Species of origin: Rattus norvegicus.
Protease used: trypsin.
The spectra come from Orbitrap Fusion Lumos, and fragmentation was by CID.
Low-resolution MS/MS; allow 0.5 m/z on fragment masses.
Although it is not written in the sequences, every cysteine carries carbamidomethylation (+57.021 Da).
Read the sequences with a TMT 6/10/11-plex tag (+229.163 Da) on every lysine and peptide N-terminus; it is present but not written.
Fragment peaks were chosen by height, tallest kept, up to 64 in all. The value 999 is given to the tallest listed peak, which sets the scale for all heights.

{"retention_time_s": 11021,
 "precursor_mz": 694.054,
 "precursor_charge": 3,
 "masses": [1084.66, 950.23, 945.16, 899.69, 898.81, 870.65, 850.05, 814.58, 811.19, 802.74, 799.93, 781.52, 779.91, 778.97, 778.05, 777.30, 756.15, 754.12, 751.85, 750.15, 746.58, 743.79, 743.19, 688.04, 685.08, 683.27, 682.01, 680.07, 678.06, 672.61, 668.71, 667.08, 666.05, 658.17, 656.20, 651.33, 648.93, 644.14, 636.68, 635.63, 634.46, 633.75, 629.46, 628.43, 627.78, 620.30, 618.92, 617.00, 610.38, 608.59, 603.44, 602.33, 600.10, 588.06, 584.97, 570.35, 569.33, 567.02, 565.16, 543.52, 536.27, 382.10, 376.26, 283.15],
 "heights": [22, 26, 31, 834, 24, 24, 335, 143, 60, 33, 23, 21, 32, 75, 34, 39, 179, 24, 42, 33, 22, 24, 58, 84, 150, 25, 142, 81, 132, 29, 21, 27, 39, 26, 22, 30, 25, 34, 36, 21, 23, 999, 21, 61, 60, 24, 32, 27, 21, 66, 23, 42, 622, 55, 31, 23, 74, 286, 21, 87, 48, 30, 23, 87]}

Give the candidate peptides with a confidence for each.
NLADKAPSMVAAAVTY, probability 99%

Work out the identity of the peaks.
b14^2+: 899.69
b13^2+: 850.05
b9-H2O^2+: 685.08
b12^2+: 814.58
y2: 283.15
precursor-H2O^3+: 688.04
b11^2+: 778.97
b8^2+: 628.43
y3: 382.10
b15^2+: 950.23

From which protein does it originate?
ATP synthase F(0) complex subunit g, mitochondrial (Atp5mg, Q6PDU7), residues 7 to 22.

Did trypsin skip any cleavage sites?
Yes: after K5 (1 in all).

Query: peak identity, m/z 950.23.
The identity of the m/z 950.23 peak is b15^2+: the first 15 residues (NLADKAPSMVAAAVT), charge 2+.